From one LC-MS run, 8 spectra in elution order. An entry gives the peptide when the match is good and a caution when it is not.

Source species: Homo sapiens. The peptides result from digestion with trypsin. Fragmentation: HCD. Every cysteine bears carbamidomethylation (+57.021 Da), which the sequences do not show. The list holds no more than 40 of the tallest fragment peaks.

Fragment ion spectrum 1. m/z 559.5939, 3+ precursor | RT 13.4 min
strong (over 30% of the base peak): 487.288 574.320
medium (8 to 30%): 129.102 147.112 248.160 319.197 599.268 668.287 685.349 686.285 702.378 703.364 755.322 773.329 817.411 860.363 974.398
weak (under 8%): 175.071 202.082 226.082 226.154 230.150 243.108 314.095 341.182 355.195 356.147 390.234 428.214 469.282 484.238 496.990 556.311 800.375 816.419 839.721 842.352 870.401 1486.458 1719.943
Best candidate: KPEEDSSSNQSPAATK with an M+1 precursor
How sure: 50%
Not ruled out: KPEEDSSSNQ[Deamidated]SPAATK (35%); KPEEDSSSN[Deamidated]QSPAATK (5%)
Protein: Reticulon-1 (RTN1, Q16799)
Measured neutral mass: 1675.760 Da (M+1 peak)
Fragment ions (best match): y1-H2O at 129.102, y1 at 147.112, SS internal at 175.071, SN internal at 202.082, b2 at 226.154, y2-H2O at 230.150, NQ internal at 243.108, y2 at 248.160, y3 at 319.197, PAAT internal at 341.182, b3 at 355.195, PEE internal at 356.147, y4 at 390.234, b4 at 484.238, y5 at 487.288, y6-H2O at 556.311, y6 at 574.320, b5 at 599.268, b6-H2O at 668.287, y7-NH3 at 685.349, y7 at 702.378, b7-H2O at 755.322, b7 at 773.329, y8 at 816.419, b8-H2O at 842.352, b8 at 860.363, b9 at 974.398

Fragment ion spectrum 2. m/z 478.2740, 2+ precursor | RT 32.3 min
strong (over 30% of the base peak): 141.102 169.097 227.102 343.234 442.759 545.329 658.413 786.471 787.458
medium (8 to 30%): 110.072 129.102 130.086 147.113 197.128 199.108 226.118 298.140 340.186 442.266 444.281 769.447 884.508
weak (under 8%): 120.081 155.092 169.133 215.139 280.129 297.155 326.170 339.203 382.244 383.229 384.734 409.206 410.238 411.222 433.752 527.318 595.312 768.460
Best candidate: APQ[Deamidated]ITTPVK
How sure: 90%
PTMs: deamidation on Q3
Protein: Reticulon-1 (RTN1, Q16799)
Measured neutral mass: 954.533 Da
Fragment ions: y1-H2O at 129.102, y1-NH3 at 130.086, a2 at 141.102, y1 at 147.113, b2 at 169.097, PV-CO internal at 169.133, PV internal at 197.128, TP internal at 199.108, IT internal at 215.139, PQ[Deamidated] internal at 227.102, b3-H2O at 280.129, b3 at 298.140, PQ[Deamidated]I internal at 340.186, y3 at 343.234, a4 at 383.229, b4 at 411.222, y8-H2O 2+ at 433.752, y8 2+ at 442.759, y4 at 444.281, y5-H2O at 527.318, y5 at 545.329, b6-H2O at 595.312, y6 at 658.413, y7-H2O at 769.447, y7 at 787.458, y8 at 884.508

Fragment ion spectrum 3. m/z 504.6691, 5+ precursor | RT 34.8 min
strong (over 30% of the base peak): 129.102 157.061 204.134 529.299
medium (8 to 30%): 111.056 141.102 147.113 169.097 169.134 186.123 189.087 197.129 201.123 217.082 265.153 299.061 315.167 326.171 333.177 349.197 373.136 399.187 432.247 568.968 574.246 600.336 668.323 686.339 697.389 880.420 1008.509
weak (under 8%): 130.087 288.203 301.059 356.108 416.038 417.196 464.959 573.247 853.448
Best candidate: [Acetyl]-DTDISIKPEGVREPDKPAPVEGK
How sure: 90%
PTMs: acetylation on the N-terminus
Protein: Reticulon-1 (RTN1, Q16799)
Measured neutral mass: 2518.309 Da
Fragment ions: y1-H2O at 129.102, y1-NH3 at 130.087, PA-CO internal at 141.102, y1 at 147.113, PA internal at 169.097, PV-CO internal at 169.134, y2-H2O at 186.123, TD-CO internal at 189.087, PV internal at 197.129, IS internal at 201.123, y2 at 204.134, TD internal at 217.082, y5 2+ at 265.153, y3-H2O at 315.167, PVE internal at 326.171, y3 at 333.177, y7 2+ at 349.197, b3-H2O at 356.108, TDIS internal at 417.196, y4 at 432.247, y5 at 529.299, y16 3+ at 568.968, y6 at 600.336, y7 at 697.389

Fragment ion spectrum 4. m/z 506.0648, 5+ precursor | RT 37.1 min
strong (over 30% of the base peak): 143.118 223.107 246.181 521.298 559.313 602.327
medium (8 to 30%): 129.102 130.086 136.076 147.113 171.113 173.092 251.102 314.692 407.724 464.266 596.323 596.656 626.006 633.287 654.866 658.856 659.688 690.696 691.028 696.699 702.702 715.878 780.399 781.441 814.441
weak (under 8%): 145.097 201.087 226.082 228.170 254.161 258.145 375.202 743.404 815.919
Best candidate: GLSYETAENPRPVGQLADRPEVK
How sure: 99%
PTMs: none
Protein: Reticulon-1 (RTN1, Q16799)
Measured neutral mass: 2525.288 Da
Fragment ions: y1-H2O at 129.102, y1-NH3 at 130.086, Y immonium at 136.076, a2 at 143.118, TA-CO internal at 145.097, y1 at 147.113, b2 at 171.113, TA internal at 173.092, AE internal at 201.087, SY-CO internal at 223.107, y2-H2O at 228.170, y2 at 246.181, SY internal at 251.102, PR internal at 254.161, b3 at 258.145, y5 2+ at 314.692, y7 2+ at 407.724, y8 2+ at 464.266, y14 3+ at 521.298, y15 3+ at 559.313, y16 3+ at 602.327, y17 3+ at 626.006, b6-H2O at 633.287, y12 2+ at 654.866, y18 3+ at 659.688, y19 3+ at 702.702, y6 at 743.404, y14 2+ at 781.441, y7 at 814.441

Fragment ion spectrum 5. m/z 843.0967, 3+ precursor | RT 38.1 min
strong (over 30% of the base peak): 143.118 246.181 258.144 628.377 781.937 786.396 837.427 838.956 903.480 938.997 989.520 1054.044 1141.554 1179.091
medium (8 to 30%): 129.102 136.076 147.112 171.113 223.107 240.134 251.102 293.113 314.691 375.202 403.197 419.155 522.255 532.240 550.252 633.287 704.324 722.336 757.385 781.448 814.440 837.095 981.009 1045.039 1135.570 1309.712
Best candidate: GLSYETAENPRPVGQ[Deamidated]LADRPEVK
How sure: 98%
PTMs: deamidation on Q15
Protein: Reticulon-1 (RTN1, Q16799)
Measured neutral mass: 2526.268 Da
Fragment ions: y1-H2O at 129.102, Y immonium at 136.076, a2 at 143.118, y1 at 147.112, b2 at 171.113, SY-CO internal at 223.107, b3-H2O at 240.134, y2 at 246.181, SY internal at 251.102, b3 at 258.144, YE internal at 293.113, y5 2+ at 314.691, b4-H2O at 403.197, a5 at 522.255, b5-H2O at 532.240, b5 at 550.252, y5 at 628.377, b6-H2O at 633.287, b7-H2O at 704.324, b7 at 722.336, y20 3+ at 757.385, y14 2+ at 781.937, y21 3+ at 786.396, y7 at 814.440, p-H2O 3+ at 837.095, p-NH3 3+ at 837.427, y15 2+ at 838.956, y16 2+ at 903.480, y17 2+ at 938.997, y18-NH3 2+ at 981.009, y18 2+ at 989.520, y19-H2O 2+ at 1045.039, y19 2+ at 1054.044, y20 2+ at 1135.570, b21 2+ at 1141.554, y21 2+ at 1179.091, y12 at 1309.712

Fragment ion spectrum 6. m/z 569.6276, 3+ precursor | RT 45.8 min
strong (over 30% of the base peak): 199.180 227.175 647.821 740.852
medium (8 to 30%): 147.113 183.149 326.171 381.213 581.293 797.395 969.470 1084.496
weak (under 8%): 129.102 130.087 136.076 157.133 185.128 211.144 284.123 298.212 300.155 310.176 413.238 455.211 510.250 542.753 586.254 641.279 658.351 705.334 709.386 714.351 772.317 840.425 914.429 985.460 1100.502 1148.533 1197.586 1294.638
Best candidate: ILADPLDQ[Deamidated]MKAEAYK
How sure: 99%
PTMs: deamidation on Q8
Protein: Reticulon-1 (RTN1, Q16799)
Measured neutral mass: 1705.861 Da
Fragment ions: y1-H2O at 129.102, y1-NH3 at 130.087, Y immonium at 136.076, y1 at 147.113, LA-CO internal at 157.133, PL-CO internal at 183.149, LA internal at 185.128, a2 at 199.180, PL internal at 211.144, b2 at 227.175, ADP internal at 284.123, b3 at 298.212, LAD internal at 300.155, y2 at 310.176, DPL internal at 326.171, y3 at 381.213, b4 at 413.238, PLDQ[Deamidated] internal at 455.211, y4 at 510.250, y9 2+ at 542.753, y5 at 581.293, PLDQ[Deamidated]M internal at 586.254, y11 2+ at 647.821, y12 2+ at 705.334, y6 at 709.386, PLDQ[Deamidated]MK internal at 714.351, y13 2+ at 740.852, y14 2+ at 797.395, y7 at 840.425, y8 at 969.470, y9 at 1084.496, y10 at 1197.586, y11 at 1294.638

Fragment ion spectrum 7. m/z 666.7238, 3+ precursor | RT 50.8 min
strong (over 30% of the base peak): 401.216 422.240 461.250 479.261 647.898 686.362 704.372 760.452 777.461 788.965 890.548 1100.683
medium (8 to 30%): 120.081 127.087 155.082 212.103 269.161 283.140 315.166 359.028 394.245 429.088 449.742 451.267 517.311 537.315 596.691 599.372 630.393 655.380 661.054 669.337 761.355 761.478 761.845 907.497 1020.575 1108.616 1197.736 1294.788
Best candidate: GPGPLGPGAPPPLLFLNKQK
How sure: 95%
Not ruled out: PGGPLGPGAPPPLLFLNKQK (5%)
PTMs: none
Protein: Reticulon-1 (RTN1, Q16799)
Measured neutral mass: 1997.150 Da
Fragment ions (best match): F immonium at 120.081, a2 at 127.087, b2 at 155.082, b3 at 212.103, GPGA internal at 283.140, a5 at 394.245, b5 at 422.240, a6 at 451.267, b6-H2O at 461.250, b6 at 479.261, y4 at 517.311, y10 2+ at 599.372, y5 at 630.393, y11 2+ at 647.898, b9-H2O at 686.362, b9 at 704.372, y14 2+ at 760.452, y6 at 777.461, y15 2+ at 788.965, y7 at 890.548, y9 at 1100.683, b13 at 1108.616, y10 at 1197.736, y11 at 1294.788

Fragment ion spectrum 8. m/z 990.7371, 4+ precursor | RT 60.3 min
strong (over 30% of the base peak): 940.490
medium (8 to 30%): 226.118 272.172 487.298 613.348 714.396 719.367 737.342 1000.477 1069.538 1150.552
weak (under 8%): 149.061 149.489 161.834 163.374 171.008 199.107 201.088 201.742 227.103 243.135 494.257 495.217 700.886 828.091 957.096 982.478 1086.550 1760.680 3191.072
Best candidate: GLAEPGSFLDYPSTEPQPGPELPPGDGALEPETPMLPR with an M+1 precursor
How sure: 60%
Measured neutral mass: 3958.919 Da (M+1 peak)
Fragment ions: TP internal at 199.107, AE internal at 201.088, PQ internal at 226.118, EP internal at 227.103, EL internal at 243.135, y2 at 272.172, PGPEL internal at 494.257, PPGDGA internal at 495.217, y5 at 613.348, y6 at 714.396, y8 at 940.490, y9 at 1069.538